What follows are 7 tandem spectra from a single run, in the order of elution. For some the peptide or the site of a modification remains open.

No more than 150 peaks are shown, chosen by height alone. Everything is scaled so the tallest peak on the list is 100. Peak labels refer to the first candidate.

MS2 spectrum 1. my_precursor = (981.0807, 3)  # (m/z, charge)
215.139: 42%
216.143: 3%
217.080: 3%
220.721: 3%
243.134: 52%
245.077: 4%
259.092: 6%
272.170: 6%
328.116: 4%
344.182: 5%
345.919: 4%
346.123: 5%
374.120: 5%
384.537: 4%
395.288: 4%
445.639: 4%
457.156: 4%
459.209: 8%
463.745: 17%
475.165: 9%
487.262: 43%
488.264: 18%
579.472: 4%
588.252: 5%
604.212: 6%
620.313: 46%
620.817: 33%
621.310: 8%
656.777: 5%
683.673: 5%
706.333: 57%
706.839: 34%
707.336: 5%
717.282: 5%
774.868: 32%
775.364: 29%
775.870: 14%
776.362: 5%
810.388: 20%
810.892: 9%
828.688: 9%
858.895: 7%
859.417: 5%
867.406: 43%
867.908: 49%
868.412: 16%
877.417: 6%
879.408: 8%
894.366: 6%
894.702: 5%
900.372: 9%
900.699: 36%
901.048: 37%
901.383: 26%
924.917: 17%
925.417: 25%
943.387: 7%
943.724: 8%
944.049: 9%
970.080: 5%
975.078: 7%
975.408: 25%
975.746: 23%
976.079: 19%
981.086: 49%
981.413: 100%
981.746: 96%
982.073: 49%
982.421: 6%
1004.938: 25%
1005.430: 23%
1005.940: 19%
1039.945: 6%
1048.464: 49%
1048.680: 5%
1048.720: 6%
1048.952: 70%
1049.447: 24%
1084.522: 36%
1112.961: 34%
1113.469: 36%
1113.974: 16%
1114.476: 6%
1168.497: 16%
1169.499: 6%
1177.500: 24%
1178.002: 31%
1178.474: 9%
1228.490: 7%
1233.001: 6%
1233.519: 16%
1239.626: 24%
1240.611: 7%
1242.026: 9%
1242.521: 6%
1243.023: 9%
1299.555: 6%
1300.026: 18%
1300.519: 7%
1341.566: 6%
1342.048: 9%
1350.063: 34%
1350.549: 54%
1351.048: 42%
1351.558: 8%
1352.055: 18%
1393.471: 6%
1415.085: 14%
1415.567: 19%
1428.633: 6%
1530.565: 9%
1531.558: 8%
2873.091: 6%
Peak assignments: 272.170 y2 | 487.262 y4 | 463.745 y8^2 | 1239.626 y11 | 620.313 y11^2 | 706.333 y13^2 | 774.868 y14^2 | 810.388 y15^2 | 867.406 y16^2 | 924.917 y17^2 | 1004.938 y18^2 | 1048.464 y19^2 | 1112.961 y20^2 | 1177.500 y21^2 | 1242.026 y22^2 | 1350.063 y24^2 | 900.372 y24^3 | 943.387 y25^3 | 243.134 b2 | 344.182 b3 | 459.209 b4 | 588.252 b5 | 717.282 b6 | 1530.565 b13 | 858.895 y16-17^2 | 1039.945 y19-17^2 | 1168.497 y21-18^2 | 1233.001 y22-18^2 | 1233.519 y22-17^2 | 215.139 a2 | 975.078 precursor-18^3 | 975.408 precursor-17^3 | 981.086 precursor^3 | 245.077 internal DE | 259.092 internal EE | 328.116 internal ETD-18 | 346.123 internal ETD | 374.120 internal DEE | 475.165 internal ETDE | 216.143 a2 M+1 | 488.264 y4 M+1 | 620.817 y11^2 M+1 | 706.839 y13^2 M+1 | 707.336 y13^2 M+2 | 775.364 y14^2 M+1 | 775.870 y14^2 M+2 | 810.892 y15^2 M+1 | 867.908 y16^2 M+1 | 868.412 y16^2 M+2 | 925.417 y17^2 M+1 | 943.724 y25^3 M+1 | 975.746 precursor-17^3 M+1 | 976.079 precursor-17^3 M+2 | 981.413 precursor^3 M+1 | 981.746 precursor^3 M+2 | 982.073 precursor^3 M+3 | 1113.469 y20^2 M+1 | 1113.974 y20^2 M+2 | 1114.476 y20^2 M+3 | 1178.002 y21^2 M+1 | 1242.521 y22^2 M+1 | 1243.023 y22^2 M+2 | 1531.558 b13 M+1
Likeliest peptide: IETDEEESC[+57.0215]DNAHGDANQPARDSQPR (confidence 0.99)

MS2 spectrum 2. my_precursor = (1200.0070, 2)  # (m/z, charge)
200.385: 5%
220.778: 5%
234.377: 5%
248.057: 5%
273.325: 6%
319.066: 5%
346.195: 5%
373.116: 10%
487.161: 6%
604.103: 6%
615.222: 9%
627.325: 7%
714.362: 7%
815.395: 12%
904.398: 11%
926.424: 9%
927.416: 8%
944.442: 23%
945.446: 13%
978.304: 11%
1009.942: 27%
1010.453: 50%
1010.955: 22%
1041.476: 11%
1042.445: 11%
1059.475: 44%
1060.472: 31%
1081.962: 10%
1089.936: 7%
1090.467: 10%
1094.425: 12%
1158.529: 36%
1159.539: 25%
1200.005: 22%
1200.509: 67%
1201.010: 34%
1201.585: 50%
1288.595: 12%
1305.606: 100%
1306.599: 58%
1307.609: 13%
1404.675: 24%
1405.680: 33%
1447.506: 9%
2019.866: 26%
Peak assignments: 627.325 y5 | 714.362 y6 | 815.395 y7 | 944.442 y8 | 1059.475 y9 | 1158.529 y10 | 1305.606 y11 | 1404.675 y12 | 1009.942 y17^2 | 926.424 y8-18 | 1041.476 y9-18 | 1042.445 y9-17 | 1288.595 y11-17 | 978.304 b8-17 | 1200.005 precursor^2 | 373.116 internal C[+57.0215]PD | 487.161 internal PDC[+57.0215]N | 615.222 internal PDC[+57.0215]NQ | 945.446 y8 M+1 | 1060.472 y9 M+1 | 1159.539 y10 M+1 | 1306.599 y11 M+1 | 1307.609 y11 M+2 | 1405.680 y12 M+1
Likeliest peptide: GYC[+57.0215]PDC[+57.0215]NQVFVDETSTQNHK (confidence 0.90)

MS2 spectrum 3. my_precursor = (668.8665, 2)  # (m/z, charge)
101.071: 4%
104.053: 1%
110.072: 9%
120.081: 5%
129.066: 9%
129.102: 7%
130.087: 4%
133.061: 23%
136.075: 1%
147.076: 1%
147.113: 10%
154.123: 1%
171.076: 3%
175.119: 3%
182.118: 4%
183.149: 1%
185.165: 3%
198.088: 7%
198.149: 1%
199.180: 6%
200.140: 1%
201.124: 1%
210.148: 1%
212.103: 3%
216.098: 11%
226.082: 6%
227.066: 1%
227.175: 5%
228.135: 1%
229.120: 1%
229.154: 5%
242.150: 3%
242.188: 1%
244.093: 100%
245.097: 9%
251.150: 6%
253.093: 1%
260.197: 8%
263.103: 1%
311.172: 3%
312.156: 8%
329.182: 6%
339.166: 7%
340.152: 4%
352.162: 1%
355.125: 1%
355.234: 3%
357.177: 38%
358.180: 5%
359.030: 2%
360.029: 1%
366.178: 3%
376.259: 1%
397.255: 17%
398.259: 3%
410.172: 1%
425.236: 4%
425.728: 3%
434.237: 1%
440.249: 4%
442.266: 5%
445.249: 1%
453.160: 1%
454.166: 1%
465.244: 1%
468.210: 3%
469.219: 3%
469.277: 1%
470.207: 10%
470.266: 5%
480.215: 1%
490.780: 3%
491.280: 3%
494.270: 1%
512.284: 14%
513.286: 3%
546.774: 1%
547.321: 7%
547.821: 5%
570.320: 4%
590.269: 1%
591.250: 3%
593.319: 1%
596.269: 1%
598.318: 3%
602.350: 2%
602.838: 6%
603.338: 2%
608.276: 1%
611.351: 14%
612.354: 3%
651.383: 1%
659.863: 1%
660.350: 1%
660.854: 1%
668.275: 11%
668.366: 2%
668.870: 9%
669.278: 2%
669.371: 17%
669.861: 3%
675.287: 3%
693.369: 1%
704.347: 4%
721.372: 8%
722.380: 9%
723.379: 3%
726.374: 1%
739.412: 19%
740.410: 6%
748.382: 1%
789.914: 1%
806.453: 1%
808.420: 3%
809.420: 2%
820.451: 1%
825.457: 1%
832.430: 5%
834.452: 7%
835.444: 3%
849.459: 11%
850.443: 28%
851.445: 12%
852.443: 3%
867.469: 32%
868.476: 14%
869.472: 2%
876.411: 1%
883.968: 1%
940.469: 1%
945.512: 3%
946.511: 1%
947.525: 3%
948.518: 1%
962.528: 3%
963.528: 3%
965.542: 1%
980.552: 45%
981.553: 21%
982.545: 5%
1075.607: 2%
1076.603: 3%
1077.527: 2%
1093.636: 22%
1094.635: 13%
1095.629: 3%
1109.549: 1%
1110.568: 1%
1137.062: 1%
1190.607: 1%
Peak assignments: 147.113 y1 | 260.197 y2 | 397.255 y3 | 512.284 y4 | 611.351 y5 | 739.412 y6 | 867.469 y7 | 434.237 y7^2 | 980.552 y8 | 490.780 y8^2 | 1093.636 y9 | 547.321 y9^2 | 244.093 b2 | 357.177 b3 | 598.318 b5 | 726.374 b6 | 940.469 b8 | 1077.527 b9 | 1190.607 b10 | 129.102 y1-18 | 130.087 y1-17 | 242.188 y2-18 | 494.270 y4-18 | 722.380 y6-17 | 849.459 y7-18 | 850.443 y7-17 | 425.236 y7-18^2 | 425.728 y7-17^2 | 963.528 y8-17 | 1076.603 y9-17 | 602.350 y10-18^2 | 602.838 y10-17^2 | 226.082 b2-18 | 227.066 b2-17 | 339.166 b3-18 | 340.152 b3-17 | 808.420 b7-17 | 216.098 a2 | 329.182 a3 | 659.863 precursor-18^2 | 660.350 precursor-17^2 | 199.180 internal LL-28 | 200.140 internal QV-28 | 227.175 internal LL | 228.135 internal QV | 242.150 internal QL | 251.150 internal HL | 253.093 internal DH | 352.162 internal VDH | 355.234 internal QLL | 366.178 internal DHL | 465.244 internal VDHL | 469.277 internal LQQV | 101.071 Q immonium | 110.072 H immonium | 245.097 b2 M+1 | 358.180 b3 M+1 | 398.259 y3 M+1 | 491.280 y8^2 M+1 | 513.286 y4 M+1 | 547.821 y9^2 M+1 | 603.338 y10-17^2 M+1 | 612.354 y5 M+1 | 660.854 precursor-17^2 M+1 | 723.379 y6-17 M+1 | 740.410 y6 M+1 | 809.420 b7-17 M+1 | 851.445 y7-17 M+1 | 852.443 y7-17 M+2 | 868.476 y7 M+1 | 869.472 y7 M+2 | 981.553 y8 M+1 | 1094.635 y9 M+1 | 1095.629 y9 M+2
Likeliest peptide: N[+0.9840]QLLQQVDHLK (confidence 0.60) or NQ[+0.9840]LLQQVDHLK (confidence 0.40)
Positional isomers that this scan does not fully resolve.

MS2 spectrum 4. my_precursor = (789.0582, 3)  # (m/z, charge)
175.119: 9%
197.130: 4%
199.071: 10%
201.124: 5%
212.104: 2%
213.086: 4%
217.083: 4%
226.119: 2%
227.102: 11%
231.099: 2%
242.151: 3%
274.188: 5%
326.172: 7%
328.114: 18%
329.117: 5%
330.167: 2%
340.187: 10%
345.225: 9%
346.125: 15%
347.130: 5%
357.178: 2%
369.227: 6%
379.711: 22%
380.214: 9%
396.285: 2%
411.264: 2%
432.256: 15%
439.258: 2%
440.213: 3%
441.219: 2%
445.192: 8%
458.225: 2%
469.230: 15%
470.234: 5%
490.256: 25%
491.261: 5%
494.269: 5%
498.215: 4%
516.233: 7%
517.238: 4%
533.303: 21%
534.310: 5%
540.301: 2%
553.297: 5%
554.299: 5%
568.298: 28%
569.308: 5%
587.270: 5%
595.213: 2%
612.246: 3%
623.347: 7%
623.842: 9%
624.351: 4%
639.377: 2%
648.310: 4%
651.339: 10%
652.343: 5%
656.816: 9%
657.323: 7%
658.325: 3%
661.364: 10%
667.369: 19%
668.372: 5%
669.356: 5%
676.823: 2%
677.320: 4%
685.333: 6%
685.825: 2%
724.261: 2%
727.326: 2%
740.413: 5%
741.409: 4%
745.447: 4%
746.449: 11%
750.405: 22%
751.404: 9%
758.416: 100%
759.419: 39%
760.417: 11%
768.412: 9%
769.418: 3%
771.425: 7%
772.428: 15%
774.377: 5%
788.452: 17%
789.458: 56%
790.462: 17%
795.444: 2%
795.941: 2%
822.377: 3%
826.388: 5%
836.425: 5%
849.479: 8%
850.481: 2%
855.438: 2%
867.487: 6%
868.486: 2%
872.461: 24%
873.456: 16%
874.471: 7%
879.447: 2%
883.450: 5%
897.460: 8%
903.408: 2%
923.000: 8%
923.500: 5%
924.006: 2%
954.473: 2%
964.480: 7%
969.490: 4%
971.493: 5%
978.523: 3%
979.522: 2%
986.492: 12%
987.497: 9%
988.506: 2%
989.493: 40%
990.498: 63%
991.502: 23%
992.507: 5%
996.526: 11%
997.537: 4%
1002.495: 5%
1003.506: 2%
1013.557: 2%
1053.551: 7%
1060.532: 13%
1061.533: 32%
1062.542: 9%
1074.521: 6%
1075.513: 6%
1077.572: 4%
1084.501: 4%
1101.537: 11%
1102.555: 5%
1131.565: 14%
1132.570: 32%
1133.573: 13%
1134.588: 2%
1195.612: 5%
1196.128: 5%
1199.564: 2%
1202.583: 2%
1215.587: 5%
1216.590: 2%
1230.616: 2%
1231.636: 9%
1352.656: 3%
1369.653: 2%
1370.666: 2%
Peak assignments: 175.119 y1 | 274.188 y2 | 345.225 y3 | 432.256 y4 | 533.303 y5 | 661.364 y6 | 758.416 y7 | 379.711 y7^2 | 872.461 y8 | 986.492 y9 | 1101.537 y10 | 1215.587 y11 | 656.816 y12^2 | 1369.653 y13 | 685.333 y13^2 | 197.130 b2 | 326.172 b3 | 439.258 b4 | 568.298 b5 | 667.369 b6 | 768.412 b7 | 867.487 b8 | 996.526 b9 | 1053.551 b10 | 740.413 y7-18 | 855.438 y8-17 | 969.490 y9-17 | 1084.501 y10-17 | 648.310 y12-17^2 | 676.823 y13-17^2 | 750.405 b7-18 | 849.479 b8-18 | 978.523 b9-18 | 411.264 a4 | 540.301 a5 | 201.124 internal VT | 212.104 internal PN | 226.119 internal PQ | 227.102 internal PE | 330.167 internal EVT | 340.187 internal PEI | 469.230 internal PEIE | 380.214 y7^2 M+1 | 470.234 internal PEIE M+1 | 534.310 y5 M+1 | 657.323 y12^2 M+1 | 668.372 b6 M+1 | 751.404 b7-18 M+1 | 759.419 y7 M+1 | 760.417 y7 M+2 | 769.418 b7 M+1 | 850.481 b8-18 M+1 | 868.486 b8 M+1 | 873.456 y8 M+1 | 979.522 b9-18 M+1 | 987.497 y9 M+1 | 988.506 y9 M+2 | 997.537 b9 M+1 | 1216.590 y11 M+1 | 1370.666 y13 M+1
Likeliest peptide: VPEIEVTVEGPNN[+0.9840]NNPQTSAVR (confidence 0.90) or VPEIEVTVEGPNNN[+0.9840]NPQTSAVR (confidence 0.05)
Positional isomers that this scan does not fully resolve.

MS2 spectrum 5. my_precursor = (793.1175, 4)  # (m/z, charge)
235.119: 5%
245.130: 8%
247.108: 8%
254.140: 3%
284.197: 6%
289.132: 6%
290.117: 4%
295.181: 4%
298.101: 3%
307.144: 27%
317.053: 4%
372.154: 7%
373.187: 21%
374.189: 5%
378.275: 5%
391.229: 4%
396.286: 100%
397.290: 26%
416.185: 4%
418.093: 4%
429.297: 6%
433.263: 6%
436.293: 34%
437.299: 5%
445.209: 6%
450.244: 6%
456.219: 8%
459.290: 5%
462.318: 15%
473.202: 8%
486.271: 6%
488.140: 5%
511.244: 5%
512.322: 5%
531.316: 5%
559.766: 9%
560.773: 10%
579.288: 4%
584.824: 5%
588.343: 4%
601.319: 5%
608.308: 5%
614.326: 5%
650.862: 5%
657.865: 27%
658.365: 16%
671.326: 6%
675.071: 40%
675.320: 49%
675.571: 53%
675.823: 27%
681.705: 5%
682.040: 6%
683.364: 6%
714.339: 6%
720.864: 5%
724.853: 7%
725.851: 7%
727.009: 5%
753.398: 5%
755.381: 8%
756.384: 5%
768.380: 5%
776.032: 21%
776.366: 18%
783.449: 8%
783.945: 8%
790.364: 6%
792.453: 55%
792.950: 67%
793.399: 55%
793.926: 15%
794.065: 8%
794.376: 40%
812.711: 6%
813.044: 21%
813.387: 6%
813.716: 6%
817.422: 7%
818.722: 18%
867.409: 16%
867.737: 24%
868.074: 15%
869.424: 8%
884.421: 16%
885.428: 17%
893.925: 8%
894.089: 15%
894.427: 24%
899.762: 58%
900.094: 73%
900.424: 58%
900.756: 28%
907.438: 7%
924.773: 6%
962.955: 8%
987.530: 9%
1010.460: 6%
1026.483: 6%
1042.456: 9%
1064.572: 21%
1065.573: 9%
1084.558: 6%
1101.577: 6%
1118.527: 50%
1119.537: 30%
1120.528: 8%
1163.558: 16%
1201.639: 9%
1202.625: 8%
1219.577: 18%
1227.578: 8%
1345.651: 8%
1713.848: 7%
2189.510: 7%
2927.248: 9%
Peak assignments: 307.144 y2 | 608.308 y5 | 755.381 y6 | 884.421 y7 | 511.244 y8^2 | 1118.527 y9 | 559.766 y9^2 | 1219.577 y10 | 893.925 y15^2 | 1042.456 y17^2 | 867.409 y21^3 | 899.762 y22^3 | 372.154 b3 | 473.202 b4 | 1026.483 b17^2 | 289.132 y2-18 | 290.117 y2-17 | 885.428 y15-17^2 | 247.108 a2 | 445.209 a4 | 373.187 internal PFQ | 486.271 internal PFQL | 614.326 internal PFQLQ | 374.189 internal PFQ M+1 | 756.384 y6 M+1 | 867.737 y21^3 M+1 | 868.074 y21^3 M+2 | 900.094 y22^3 M+1 | 900.424 y22^3 M+2 | 900.756 y22^3 M+3 | 1119.537 y9 M+1
Likeliest peptide: [-17.0265]-QYPTPFQLQC[+57.0215]HIESTHTPHEFSTIC[+57.0215]K (confidence 0.90)

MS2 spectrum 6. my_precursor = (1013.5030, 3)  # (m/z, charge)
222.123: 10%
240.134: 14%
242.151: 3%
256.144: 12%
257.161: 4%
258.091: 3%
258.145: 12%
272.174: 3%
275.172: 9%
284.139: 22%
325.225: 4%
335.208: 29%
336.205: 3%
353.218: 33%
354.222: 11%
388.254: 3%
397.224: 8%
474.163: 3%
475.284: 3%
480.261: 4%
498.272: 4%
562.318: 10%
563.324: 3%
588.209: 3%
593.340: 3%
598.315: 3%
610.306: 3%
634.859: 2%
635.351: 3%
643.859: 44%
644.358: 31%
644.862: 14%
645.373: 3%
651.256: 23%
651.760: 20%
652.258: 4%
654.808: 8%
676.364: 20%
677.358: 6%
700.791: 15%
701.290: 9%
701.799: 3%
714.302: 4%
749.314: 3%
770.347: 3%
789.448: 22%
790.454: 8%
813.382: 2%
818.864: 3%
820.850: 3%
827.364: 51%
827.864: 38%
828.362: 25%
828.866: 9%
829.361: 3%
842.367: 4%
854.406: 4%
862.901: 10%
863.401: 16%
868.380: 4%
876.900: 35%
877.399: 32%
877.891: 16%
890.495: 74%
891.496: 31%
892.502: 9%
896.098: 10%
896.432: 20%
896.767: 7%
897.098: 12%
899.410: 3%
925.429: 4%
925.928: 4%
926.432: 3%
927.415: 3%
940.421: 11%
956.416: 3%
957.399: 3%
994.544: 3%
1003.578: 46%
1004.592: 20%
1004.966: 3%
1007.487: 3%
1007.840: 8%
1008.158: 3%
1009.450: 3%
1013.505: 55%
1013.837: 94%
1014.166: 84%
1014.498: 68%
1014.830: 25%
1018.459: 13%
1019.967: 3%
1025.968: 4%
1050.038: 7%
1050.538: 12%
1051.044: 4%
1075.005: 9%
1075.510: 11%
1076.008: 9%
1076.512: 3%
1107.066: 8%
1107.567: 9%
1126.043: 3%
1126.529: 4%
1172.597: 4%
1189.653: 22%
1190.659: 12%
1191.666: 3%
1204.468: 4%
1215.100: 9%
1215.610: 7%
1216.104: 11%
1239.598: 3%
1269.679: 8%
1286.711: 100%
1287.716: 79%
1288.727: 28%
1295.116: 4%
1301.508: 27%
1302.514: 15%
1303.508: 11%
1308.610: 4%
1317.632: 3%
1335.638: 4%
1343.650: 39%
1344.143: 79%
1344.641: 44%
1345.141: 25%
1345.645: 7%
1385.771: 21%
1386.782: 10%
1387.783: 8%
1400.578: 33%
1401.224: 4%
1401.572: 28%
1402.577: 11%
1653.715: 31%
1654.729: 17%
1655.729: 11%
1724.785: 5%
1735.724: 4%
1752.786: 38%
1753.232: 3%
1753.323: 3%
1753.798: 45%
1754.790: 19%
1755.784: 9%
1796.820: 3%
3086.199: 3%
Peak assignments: 275.172 y2 | 388.254 y3 | 475.284 y4 | 562.318 y5 | 676.364 y6 | 789.448 y7 | 890.495 y8 | 1003.578 y9 | 1189.653 y10 | 1286.711 y11 | 643.859 y11^2 | 1385.771 y12 | 1050.038 y18^2 | 1107.066 y19^2 | 1215.100 y21^2 | 1295.116 y22^2 | 1343.650 y23^2 | 896.098 y23^3 | 240.134 b2 | 353.218 b3 | 610.306 b5 | 940.421 b8 | 1308.610 b11 | 654.808 b11^2 | 1653.715 b14 | 827.364 b14^2 | 1752.786 b15 | 876.900 b15^2 | 925.429 b16^2 | 1018.459 b17^2 | 1075.005 b18^2 | 257.161 y2-18 | 258.145 y2-17 | 1269.679 y11-17 | 634.859 y11-18^2 | 635.351 y11-17^2 | 222.123 b2-18 | 335.208 b3-18 | 868.380 b15-17^2 | 1009.450 b17-18^2 | 325.225 a3 | 1724.785 a15 | 1007.487 precursor-18^3 | 1013.505 precursor^3 | 242.151 internal IQ | 256.144 internal PW-28 | 258.091 internal PC[+57.0215] | 284.139 internal PW | 397.224 internal PWI | 474.163 internal PC[+57.0215]SE | 498.272 internal PWIT | 588.209 internal PC[+57.0215]SEN | 714.302 internal PRDTED | 354.222 b3 M+1 | 563.324 y5 M+1 | 644.358 y11^2 M+1 | 644.862 y11^2 M+2 | 790.454 y7 M+1 | 827.864 b14^2 M+1 | 828.362 b14^2 M+2 | 828.866 b14^2 M+3 | 877.399 b15^2 M+1 | 891.496 y8 M+1 | 892.502 y8 M+2 | 896.432 y23^3 M+1 | 896.767 y23^3 M+2 | 897.098 y23^3 M+3 | 925.928 b16^2 M+1 | 926.432 b16^2 M+2 | 1013.837 precursor^3 M+1 | 1014.166 precursor^3 M+2 | 1014.498 precursor^3 M+3 | 1050.538 y18^2 M+1 | 1051.044 y18^2 M+2 | 1075.510 b18^2 M+1 | 1076.008 b18^2 M+2 | 1076.512 b18^2 M+3 | 1107.567 y19^2 M+1 | 1190.659 y10 M+1 | 1191.666 y10 M+2 | 1215.610 y21^2 M+1 | 1216.104 y21^2 M+2 | 1287.716 y11 M+1 | 1288.727 y11 M+2 | 1344.143 y23^2 M+1 | 1344.641 y23^2 M+2 | 1345.141 y23^2 M+3 | 1386.782 y12 M+1 | 1387.783 y12 M+2 | 1654.729 b14 M+1 | 1655.729 b14 M+2 | 1753.798 b15 M+1 | 1754.790 b15 M+2 | 1755.784 b15 M+3
Likeliest peptide: [-17.0265]-QKLPC[+57.0215]SENPRDTEDVPWITLNSSIQK (confidence 0.99)

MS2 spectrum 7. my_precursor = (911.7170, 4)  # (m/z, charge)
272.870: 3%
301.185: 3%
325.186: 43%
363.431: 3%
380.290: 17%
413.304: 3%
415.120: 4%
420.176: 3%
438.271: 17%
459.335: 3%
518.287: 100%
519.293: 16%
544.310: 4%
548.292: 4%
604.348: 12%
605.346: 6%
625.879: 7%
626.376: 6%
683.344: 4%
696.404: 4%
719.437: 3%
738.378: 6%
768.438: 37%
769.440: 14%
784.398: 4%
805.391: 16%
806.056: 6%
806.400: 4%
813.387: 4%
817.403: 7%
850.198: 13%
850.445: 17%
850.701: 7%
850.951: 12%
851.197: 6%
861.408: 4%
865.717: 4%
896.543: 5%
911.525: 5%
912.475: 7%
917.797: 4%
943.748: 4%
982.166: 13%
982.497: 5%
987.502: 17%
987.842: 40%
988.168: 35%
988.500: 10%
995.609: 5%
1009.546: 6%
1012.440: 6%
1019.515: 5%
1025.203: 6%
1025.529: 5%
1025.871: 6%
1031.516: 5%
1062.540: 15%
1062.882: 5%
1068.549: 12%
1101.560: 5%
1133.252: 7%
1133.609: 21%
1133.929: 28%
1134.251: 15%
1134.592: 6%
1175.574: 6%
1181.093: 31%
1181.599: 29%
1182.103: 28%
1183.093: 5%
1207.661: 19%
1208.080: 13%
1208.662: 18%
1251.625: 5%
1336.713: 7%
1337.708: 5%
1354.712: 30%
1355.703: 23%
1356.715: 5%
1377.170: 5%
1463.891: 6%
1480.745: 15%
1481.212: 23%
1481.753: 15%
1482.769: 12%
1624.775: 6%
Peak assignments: 301.185 y3 | 768.438 y7 | 896.543 y8 | 995.609 y9 | 1207.661 y11 | 604.348 y11^2 | 1336.713 y12 | 1480.745 y26^2 | 987.502 y26^3 | 1025.203 y27^3 | 1133.252 y30^3 | 850.198 y30^4 | 683.344 b6 | 769.440 y7 M+1 | 850.445 y30^4 M+1 | 850.701 y30^4 M+2 | 850.951 y30^4 M+3 | 987.842 y26^3 M+1 | 988.168 y26^3 M+2 | 988.500 y26^3 M+3 | 1025.529 y27^3 M+1 | 1025.871 y27^3 M+2 | 1208.662 y11 M+1 | 1337.708 y12 M+1
Likeliest peptide: NMPVQLPLAHSGWLFKEENDEPDVKPWLAGPK at M+1 (confidence 0.90)

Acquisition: Sample origin: Homo sapiens. The sample: strain: U2OS; treatment: hydroxyurea; time: 24 h; extract: His10-SUMO-2 conjugate purification (denaturing). Digestion of the proteins employed trypsin. Fragmented using HCD.